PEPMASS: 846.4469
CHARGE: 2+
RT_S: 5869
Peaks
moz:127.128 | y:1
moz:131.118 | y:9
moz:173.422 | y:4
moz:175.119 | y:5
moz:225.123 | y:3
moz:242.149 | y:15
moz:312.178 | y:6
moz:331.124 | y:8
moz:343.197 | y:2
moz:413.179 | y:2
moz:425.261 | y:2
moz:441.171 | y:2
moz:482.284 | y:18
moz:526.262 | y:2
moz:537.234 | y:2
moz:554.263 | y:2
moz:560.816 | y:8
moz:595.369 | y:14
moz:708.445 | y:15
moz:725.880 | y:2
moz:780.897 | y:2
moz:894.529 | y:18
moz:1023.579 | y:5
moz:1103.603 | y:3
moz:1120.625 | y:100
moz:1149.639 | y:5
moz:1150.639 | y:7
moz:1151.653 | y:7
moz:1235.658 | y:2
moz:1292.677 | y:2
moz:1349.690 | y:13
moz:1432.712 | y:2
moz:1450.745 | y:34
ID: LQTGGDPEWLLGLHR, probability 99%
Modified residues: none
Elemental formula: C76H118N22O22
Precursor error: +0.1 ppm
Explained intensity: 88%
Backbone bonds with an ion: 13 of 14
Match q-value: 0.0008
Termini: one end was not made by the enzyme
Labelled peaks:
- y(1), 175.119
- y(2), 312.178
- y(3), 425.261
- y(4), 482.284
- y(5), 595.369
- y(6), 708.445
- y(7), 894.529
- y(8), 1023.579
- y(9), 1120.625
- y(9)++, 560.816
- y(10), 1235.658
- y(11), 1292.677
- y(12), 1349.690
- y(13), 1450.745
- y(13)++, 725.880
- b(2), 242.149
- b(3), 343.197
- y(9)-NH3, 1103.603
- y(13)-H2O, 1432.712
- y(14)-H2O++, 780.897
- b(2)-NH3, 225.123
- b(6)-H2O, 554.263
- int TGGD, 331.124
- int PEW, 413.179
- int PEWL, 526.262

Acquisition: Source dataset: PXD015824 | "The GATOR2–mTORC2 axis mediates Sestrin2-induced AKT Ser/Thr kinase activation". Sample: Homo sapiens. Sample conditions: strain: HepG2; material: cell lysate; extract: anti-Flag pull-down; time: 24 h after adenovirus. The peptides result from digestion with trypsin. The spectra come from Orbitrap Fusion, and fragmentation was by HCD.